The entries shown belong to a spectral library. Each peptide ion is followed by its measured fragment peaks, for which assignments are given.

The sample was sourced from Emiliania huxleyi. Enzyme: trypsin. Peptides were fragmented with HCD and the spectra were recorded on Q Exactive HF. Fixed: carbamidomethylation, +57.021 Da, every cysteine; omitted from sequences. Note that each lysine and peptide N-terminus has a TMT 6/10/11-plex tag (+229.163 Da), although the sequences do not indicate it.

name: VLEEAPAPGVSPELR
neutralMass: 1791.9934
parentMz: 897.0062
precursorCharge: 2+
Mz: [155.082, 158.093, 173.150, 175.119, 176.160, 185.092, 186.153, 188.160, 199.108, 226.155, 227.103, 229.167, 230.170, 248.181, 271.177, 288.203, 301.244, 314.135, 315.260, 323.172, 329.239, 340.187, 343.254, 376.277, 414.328, 442.323, 499.344, 514.299, 543.371, 571.365, 672.413, 700.408, 725.440, 771.444, 796.476, 854.473, 939.536, 1022.563, 1093.601, 1409.967]
abundance: [50, 37, 67, 140, 44, 30, 76, 70, 34, 30, 70, 46, 1000, 41, 33, 182, 266, 42, 68, 30, 362, 37, 121, 50, 37, 222, 30, 36, 44, 199, 55, 189, 39, 81, 38, 38, 43, 118, 72, 46]
assignment: ["internal PG", "y(1)-NH3", null, "y(1)", null, "internal SP", null, null, "internal PE-CO", null, "internal PE", null, "cleaved tag", null, "y(2)-NH3", "y(2)", "a(1)", "internal SPE", null, "internal PAPG", "b(1)", "internal PEL", null, null, "a(2)", "b(2)", null, "y(4)", "a(3)", "b(3)", "a(4)", "b(4)", null, "b(5)", null, "y(8)", "b(7)", "y(10)", "b(9)", null]
Confidence in the match: 99%

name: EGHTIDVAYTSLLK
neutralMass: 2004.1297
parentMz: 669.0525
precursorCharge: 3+
Mz: [110.072, 120.081, 136.076, 173.150, 175.119, 187.144, 230.170, 248.181, 263.153, 277.150, 304.672, 305.661, 313.677, 318.669, 327.674, 330.166, 345.198, 359.213, 361.214, 370.219, 375.211, 376.276, 384.216, 416.234, 419.717, 432.725, 441.730, 477.267, 489.360, 491.264, 525.299, 526.783, 553.294, 602.444, 610.316, 636.331, 654.341, 689.476, 790.524, 882.452]
abundance: [69, 46, 167, 43, 42, 69, 475, 70, 257, 209, 218, 106, 47, 279, 323, 40, 117, 67, 231, 77, 66, 558, 47, 100, 54, 336, 1000, 97, 427, 133, 56, 117, 150, 77, 43, 41, 42, 84, 50, 61]
assignment: ["imm. H", null, "imm. Y", null, null, null, "cleaved tag", null, null, "b(3)^2", null, null, null, "b(4)-H2O^2", "b(4)^2", "internal TID", null, "b(1)", null, null, "b(5)-H2O^2", "y(1)", "b(5)^2", "b(2)", null, "b(6)-H2O^2", "b(6)^2", null, "y(2)", "b(7)^2", "a(3)", "b(8)^2", "b(3)", "y(3)", null, "b(4)-H2O", "b(4)", "y(4)", "y(5)", "b(6)"]
Confidence in the match: 99%

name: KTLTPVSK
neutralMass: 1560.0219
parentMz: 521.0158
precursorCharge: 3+
Mz: [110.072, 136.076, 140.071, 153.077, 158.081, 158.093, 169.134, 173.150, 175.119, 188.160, 210.026, 230.171, 248.181, 255.145, 280.221, 294.218, 322.729, 330.744, 344.742, 365.274, 376.276, 379.271, 386.261, 387.286, 401.284, 429.795, 437.810, 442.802, 447.314, 451.808, 463.308, 485.329, 523.345, 559.294, 562.377, 585.309, 598.414, 636.429, 659.430, 703.462]
abundance: [151, 70, 76, 66, 284, 75, 163, 97, 148, 89, 125, 1000, 180, 132, 160, 94, 112, 263, 320, 96, 393, 69, 87, 451, 284, 133, 193, 76, 100, 170, 525, 77, 93, 77, 106, 71, 67, 92, 316, 73]
assignment: [null, null, null, null, null, null, null, null, null, null, null, "cleaved tag", null, null, null, "b(1)^2", null, null, "b(2)^2", null, "y(1)", null, null, null, "b(3)^2", null, null, "b(4)-H2O^2", null, "b(4)^2", "y(2)", null, null, null, "y(3)", null, null, null, "y(4)", null]
Confidence in the match: 99%

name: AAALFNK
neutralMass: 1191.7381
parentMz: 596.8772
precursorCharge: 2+
Mz: [100.104, 110.072, 120.081, 173.150, 175.119, 176.160, 186.153, 188.160, 229.167, 230.170, 248.181, 273.213, 300.204, 301.207, 313.244, 344.249, 372.245, 376.276, 415.287, 442.279, 443.282, 473.292, 490.319, 528.371, 556.366, 637.387, 675.439, 677.345, 703.435, 750.470, 817.477, 818.462, 821.509, 835.489, 892.545, 963.583, 1034.621, 1035.620, 1036.621, 1038.629]
abundance: [19, 26, 39, 49, 20, 33, 81, 87, 34, 1000, 25, 206, 18, 340, 23, 103, 347, 182, 80, 21, 439, 32, 122, 39, 213, 158, 21, 20, 58, 48, 17, 23, 34, 19, 60, 29, 22, 46, 58, 80]
assignment: [null, null, "imm. F", null, null, null, null, null, null, "cleaved tag", null, "a(1)", null, "b(1)", null, "a(2)", "b(2)", "y(1)", "a(3)", null, "b(3)", "y(2)-NH3", "y(2)", "a(4)", "b(4)", "y(3)", "a(5)", null, "b(5)", "y(4)", "b(6)", null, "y(5)", null, "y(6)", null, null, null, null, null]
Confidence in the match: 99%

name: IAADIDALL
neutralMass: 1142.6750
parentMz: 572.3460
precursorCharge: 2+
Mz: [102.055, 120.081, 132.102, 136.076, 157.134, 159.077, 173.092, 183.150, 185.129, 186.153, 187.072, 188.160, 190.119, 199.133, 201.124, 214.119, 229.119, 229.167, 230.170, 245.186, 248.181, 254.150, 263.192, 315.259, 343.254, 344.145, 376.276, 414.292, 485.329, 501.287, 561.327, 570.381, 599.353, 600.356, 678.345, 683.466, 684.469, 713.439, 828.467, 899.505]
abundance: [32, 120, 49, 31, 59, 43, 77, 44, 27, 38, 50, 43, 47, 54, 77, 39, 159, 36, 615, 94, 150, 30, 67, 114, 235, 33, 112, 211, 179, 31, 50, 79, 52, 1000, 43, 33, 51, 78, 353, 59]
assignment: [null, null, "y(1)", null, "internal AL-CO", "internal AD-CO", null, null, "internal AL", null, "internal AD", null, null, null, "internal DI-CO", null, "internal DI", null, "cleaved tag", "y(2)", null, null, null, "a(1)", "b(1)", "internal DID", null, "b(2)", "b(3)", null, null, null, null, "b(4)", null, null, null, "b(5)", "b(6)", "b(7)"]
Confidence in the match: 99%